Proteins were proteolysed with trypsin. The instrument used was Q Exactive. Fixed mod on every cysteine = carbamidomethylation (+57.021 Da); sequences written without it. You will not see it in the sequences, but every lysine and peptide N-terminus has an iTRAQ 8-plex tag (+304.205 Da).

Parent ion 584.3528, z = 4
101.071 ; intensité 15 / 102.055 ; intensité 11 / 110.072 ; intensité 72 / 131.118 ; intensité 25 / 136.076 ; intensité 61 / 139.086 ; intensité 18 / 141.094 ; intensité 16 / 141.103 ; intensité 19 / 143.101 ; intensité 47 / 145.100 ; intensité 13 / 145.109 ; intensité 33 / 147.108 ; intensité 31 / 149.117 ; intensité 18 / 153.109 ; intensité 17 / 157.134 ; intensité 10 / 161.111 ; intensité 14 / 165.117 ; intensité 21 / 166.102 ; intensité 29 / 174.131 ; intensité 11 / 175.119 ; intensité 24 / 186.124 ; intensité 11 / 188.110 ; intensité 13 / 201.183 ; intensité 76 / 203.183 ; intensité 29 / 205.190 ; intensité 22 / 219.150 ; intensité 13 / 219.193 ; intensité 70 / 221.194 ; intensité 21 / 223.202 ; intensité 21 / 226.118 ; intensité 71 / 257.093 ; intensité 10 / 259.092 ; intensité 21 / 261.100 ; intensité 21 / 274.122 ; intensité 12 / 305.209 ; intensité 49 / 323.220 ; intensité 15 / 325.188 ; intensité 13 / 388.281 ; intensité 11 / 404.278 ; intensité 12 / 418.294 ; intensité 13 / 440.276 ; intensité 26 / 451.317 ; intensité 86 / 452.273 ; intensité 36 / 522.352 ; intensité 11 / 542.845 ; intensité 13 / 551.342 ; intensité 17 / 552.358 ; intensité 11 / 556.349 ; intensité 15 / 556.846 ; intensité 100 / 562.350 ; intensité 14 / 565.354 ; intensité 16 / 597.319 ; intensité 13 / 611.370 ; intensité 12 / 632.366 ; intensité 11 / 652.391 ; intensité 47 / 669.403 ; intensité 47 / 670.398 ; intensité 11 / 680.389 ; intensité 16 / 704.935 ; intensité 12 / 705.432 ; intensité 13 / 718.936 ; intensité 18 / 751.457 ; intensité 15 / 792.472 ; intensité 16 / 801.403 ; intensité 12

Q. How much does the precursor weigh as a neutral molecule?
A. Taking the proton mass 1.00728 off the m/z and then multiplying by 4 gives 2333.382 Da.

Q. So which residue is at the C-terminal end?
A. K, that is, lysine.

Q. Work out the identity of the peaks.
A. y1+ = 451.317, y2+ = 565.354, y3+ = 652.391, y4+ = 751.457, b1+ = 452.273, b2+ = 551.342, b3+ = 680.389, b4++ = 556.846, b6++ = 669.403, b7++ = 718.936, b8++ = 792.472, PQV internal = 325.188, immonium Q = 101.071, immonium E = 102.055, cleaved tag = 305.209

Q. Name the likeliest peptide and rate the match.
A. {"FVEKPQVFVSNK": 0.99}

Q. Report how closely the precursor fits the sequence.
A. The theoretical value, m/z 584.3542, yields a relative error of -2.3 ppm.

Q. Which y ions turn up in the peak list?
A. y1, y2, y3 and y4.

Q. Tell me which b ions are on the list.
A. b1, b2, b3, b4, b6, b7 and b8.

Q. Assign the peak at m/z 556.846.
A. m/z 556.846: b4++, the first 4 residues (FVEK), charge 2+.